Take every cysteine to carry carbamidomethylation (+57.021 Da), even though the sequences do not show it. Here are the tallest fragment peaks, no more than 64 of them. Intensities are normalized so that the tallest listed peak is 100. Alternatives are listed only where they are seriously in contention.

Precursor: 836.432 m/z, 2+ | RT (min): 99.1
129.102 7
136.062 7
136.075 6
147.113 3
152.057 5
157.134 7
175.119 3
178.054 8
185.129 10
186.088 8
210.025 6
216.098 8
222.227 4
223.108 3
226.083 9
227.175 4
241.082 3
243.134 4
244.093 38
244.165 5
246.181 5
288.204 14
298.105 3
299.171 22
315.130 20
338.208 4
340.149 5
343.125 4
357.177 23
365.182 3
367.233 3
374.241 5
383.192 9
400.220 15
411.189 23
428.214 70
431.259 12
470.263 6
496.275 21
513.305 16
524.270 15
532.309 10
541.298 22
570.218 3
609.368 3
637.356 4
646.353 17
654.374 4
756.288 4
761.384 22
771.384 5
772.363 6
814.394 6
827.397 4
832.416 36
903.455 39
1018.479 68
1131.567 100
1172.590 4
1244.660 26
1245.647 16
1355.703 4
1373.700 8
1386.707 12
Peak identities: 147.113 y1; 246.181 y2; 374.241 y4; 431.259 y5; 532.309 y6; 646.353 y7; 761.384 y8; 832.416 y9; 903.455 y10; 1018.479 y11; 1131.567 y12; 1244.660 y13; 1373.700 y14; 185.129 b2; 299.171 b3; 428.214 b4; 541.298 b5; 129.102 y1-H2O; 771.384 y16-NH3 2+; 411.189 b4-NH3; 524.270 b5-NH3; 637.356 b6-NH3; 157.134 a2; 400.220 a4; 513.305 a5; 186.088 internal AN; 216.098 internal NT; 226.083 internal NE-H2O; 227.175 internal IL; 243.134 internal EI; 244.093 internal NE; 315.130 internal ANE; 357.177 internal NEI; 470.263 internal NEIL
Rank 1: LANEILDAAN[Deamidated]NTGGAVK
Conf.: firm, 98%
Mods: deamidation on N10; Formula: C70H118N20O27; Calculated mass: 1670.8475 Da; Matched intensity: 79%; Bond coverage: 14 of 16; Protein match: Small ribosomal subunit protein uS7 (rpsG, P66615); Position in protein: 120-136; Order taken from the database: L1-A2, G14-A15

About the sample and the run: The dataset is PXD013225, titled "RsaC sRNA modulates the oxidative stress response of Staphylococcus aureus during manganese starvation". Species: Staphylococcus aureus. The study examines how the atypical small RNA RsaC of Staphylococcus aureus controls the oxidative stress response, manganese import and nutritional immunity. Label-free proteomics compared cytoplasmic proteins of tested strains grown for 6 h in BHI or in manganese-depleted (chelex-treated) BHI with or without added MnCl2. Recorded for this sample: material: cytoplasmic proteins; method: label-free nanoLC-MS/MS. The digesting enzyme was trypsin.